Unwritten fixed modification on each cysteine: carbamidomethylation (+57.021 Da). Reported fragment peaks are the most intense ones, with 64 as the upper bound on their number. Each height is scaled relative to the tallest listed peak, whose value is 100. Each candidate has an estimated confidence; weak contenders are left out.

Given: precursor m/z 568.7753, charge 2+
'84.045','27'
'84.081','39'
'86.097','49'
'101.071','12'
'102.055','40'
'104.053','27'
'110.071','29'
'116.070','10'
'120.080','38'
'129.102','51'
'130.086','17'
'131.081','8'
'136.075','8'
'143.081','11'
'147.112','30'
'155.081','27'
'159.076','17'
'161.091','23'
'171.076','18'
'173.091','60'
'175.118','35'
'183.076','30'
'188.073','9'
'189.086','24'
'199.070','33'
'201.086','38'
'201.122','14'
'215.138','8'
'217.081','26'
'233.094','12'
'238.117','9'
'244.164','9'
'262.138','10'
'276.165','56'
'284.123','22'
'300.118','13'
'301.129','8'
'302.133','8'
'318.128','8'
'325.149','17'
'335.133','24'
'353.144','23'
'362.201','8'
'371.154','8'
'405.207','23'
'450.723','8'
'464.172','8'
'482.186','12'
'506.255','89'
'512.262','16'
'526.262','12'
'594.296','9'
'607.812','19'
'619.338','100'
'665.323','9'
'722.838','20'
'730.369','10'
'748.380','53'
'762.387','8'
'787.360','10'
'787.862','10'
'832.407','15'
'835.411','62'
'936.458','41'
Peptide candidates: {"EATSELTETR": "99%"}
Mods: none | Formula: C45H77N13O21 | Calculated mass: 1135.5357 Da | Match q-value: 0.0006 | Protein match: Keratin 18a, tandem duplicate 2 (LOC115584439, A0A671U814) | Location: 287-296 | Organism: Sparus aurata | Neutral mass: 1135.536 Da | Order not fixed by the main ion series: E1-A2
Assigned peaks:
'84.045','27' "E-H2O immonium"
'84.081','39' "?"
'86.097','49' "L/I immonium"
'101.071','12' "?"
'102.055','40' "a1+"
'104.053','27' "?"
'110.071','29' "?"
'116.070','10' "?"
'120.080','38' "?"
'129.102','51' "?"
'130.086','17' "?"
'131.081','8' "?"
'136.075','8' "?"
'143.081','11' "?"
'147.112','30' "?"
'155.081','27' "?"
'159.076','17' "?"
'161.091','23' "internal-TS-CO"
'171.076','18' "internal-TS-H2O"
'173.091','60' "a2+"
'175.118','35' "y1+"
'183.076','30' "b2-H2O+"
'188.073','9' "?"
'189.086','24' "internal-TS"
'199.070','33' "internal-SE-H2O"
'201.086','38' "b2+"
'201.122','14' "?"
'215.138','8' "internal-LT"
'217.081','26' "internal-SE"
'233.094','12' "?"
'238.117','9' "?"
'244.164','9' "?"
'262.138','10' "?"
'276.165','56' "y2+"
'284.123','22' "b3-H2O+"
'300.118','13' "internal-TSE-H2O"
'301.129','8' "?"
'302.133','8' "b3+"
'318.128','8' "internal-TSE"
'325.149','17' "?"
'335.133','24' "?"
'353.144','23' "?"
'362.201','8' "?"
'371.154','8' "b4-H2O+"
'405.207','23' "y3+"
'450.723','8' "?"
'464.172','8' "?"
'482.186','12' "?"
'506.255','89' "y4+"
'512.262','16' "?"
'526.262','12' "?"
'594.296','9' "?"
'607.812','19' "?"
'619.338','100' "y5+"
'665.323','9' "?"
'722.838','20' "?"
'730.369','10' "y6-H2O+"
'748.380','53' "y6+"
'762.387','8' "?"
'787.360','10' "?"
'787.862','10' "?"
'832.407','15' "?"
'835.411','62' "y7+"
'936.458','41' "y8+"

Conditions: The sample originates from Sparus aurata. Recorded for this sample: material: skin mucus; treatment: hypoxia. The peptides result from digestion with trypsin. For these measurements the instrument was Q Exactive.